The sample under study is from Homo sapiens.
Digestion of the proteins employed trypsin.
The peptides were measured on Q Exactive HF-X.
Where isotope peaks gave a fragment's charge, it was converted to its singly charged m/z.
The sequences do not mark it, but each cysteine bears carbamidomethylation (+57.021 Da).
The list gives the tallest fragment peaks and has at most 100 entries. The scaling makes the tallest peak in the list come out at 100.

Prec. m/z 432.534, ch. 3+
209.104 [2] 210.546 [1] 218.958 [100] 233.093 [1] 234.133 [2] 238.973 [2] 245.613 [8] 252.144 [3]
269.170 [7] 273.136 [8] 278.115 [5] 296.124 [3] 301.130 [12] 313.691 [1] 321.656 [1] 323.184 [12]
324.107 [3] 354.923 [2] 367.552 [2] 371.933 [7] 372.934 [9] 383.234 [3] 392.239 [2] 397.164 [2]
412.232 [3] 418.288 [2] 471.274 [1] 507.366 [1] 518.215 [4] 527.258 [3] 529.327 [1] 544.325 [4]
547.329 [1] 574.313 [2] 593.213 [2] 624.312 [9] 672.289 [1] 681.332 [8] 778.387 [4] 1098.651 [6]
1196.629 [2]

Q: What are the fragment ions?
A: {"412.232": "y(4)", "527.258": "y(5) +D", "624.312": "y(6) +P", "681.332": "y(7) +G", "778.387": "y(8) +P", "324.107": "b(2) +RS(+79.97)", "518.215": "b(4) +PP", "672.289": "b(6) +PG", "323.184": "b(3)-H3PO4", "574.313": "b(6)-H3PO4"}

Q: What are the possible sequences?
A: RS(+79.97)PPPGPDGHAK
Estimated confidence: 99%